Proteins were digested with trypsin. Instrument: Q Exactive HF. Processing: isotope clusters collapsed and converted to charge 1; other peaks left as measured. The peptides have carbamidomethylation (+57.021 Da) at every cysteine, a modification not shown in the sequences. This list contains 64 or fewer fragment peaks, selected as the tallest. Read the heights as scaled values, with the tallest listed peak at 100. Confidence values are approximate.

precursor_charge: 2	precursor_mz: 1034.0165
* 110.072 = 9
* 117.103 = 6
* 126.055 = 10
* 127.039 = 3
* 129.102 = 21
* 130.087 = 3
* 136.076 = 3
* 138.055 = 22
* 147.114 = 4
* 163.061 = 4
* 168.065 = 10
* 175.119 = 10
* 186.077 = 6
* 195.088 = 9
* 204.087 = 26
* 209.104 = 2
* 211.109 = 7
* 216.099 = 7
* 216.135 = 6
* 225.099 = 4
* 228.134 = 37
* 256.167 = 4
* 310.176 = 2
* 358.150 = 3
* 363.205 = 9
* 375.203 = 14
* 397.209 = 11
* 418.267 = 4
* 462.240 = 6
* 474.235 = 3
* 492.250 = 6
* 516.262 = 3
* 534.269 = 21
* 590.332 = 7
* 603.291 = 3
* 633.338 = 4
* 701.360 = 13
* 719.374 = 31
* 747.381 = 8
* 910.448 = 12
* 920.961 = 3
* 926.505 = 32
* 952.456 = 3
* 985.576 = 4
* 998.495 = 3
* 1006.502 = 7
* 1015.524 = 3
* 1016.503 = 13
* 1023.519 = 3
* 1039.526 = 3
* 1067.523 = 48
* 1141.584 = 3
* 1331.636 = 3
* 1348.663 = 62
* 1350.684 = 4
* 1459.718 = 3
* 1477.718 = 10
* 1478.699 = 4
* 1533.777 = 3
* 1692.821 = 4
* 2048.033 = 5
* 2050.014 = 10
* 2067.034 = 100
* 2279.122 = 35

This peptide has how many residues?
Residue count: 17.

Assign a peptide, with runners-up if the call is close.
VQFSKEPNNLYNVHSYK
Estimated confidence: very high, 99%

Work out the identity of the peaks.
110.072,immonium H
129.102,y1-H2O
130.087,y1-NH3
136.076,immonium Y
147.114,y1
211.109,b2-NH3
228.134,b2
310.176,y2
363.205,FSK internal
375.203,b3
397.209,y3
462.240,b4
492.250,FSKE internal
516.262,y4-H2O
534.269,y4
590.332,b5
633.338,y5
701.360,b6-H2O
719.374,b6
747.381,y6
910.448,y7
952.456,b16-NH3^2
1006.502,y8-NH3
1023.519,y8
1331.636,y11-NH3
1348.663,y11
1459.718,y12-H2O
1477.718,y12
1533.777,b13
1692.821,y14
2067.034,prec

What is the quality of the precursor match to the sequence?
Compared with the calculated m/z (1034.0183), the error amounts to -1.8 ppm.

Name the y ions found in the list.
y1, y2, y3, y4, y5, y6, y7, y8, y11, y12 and y14.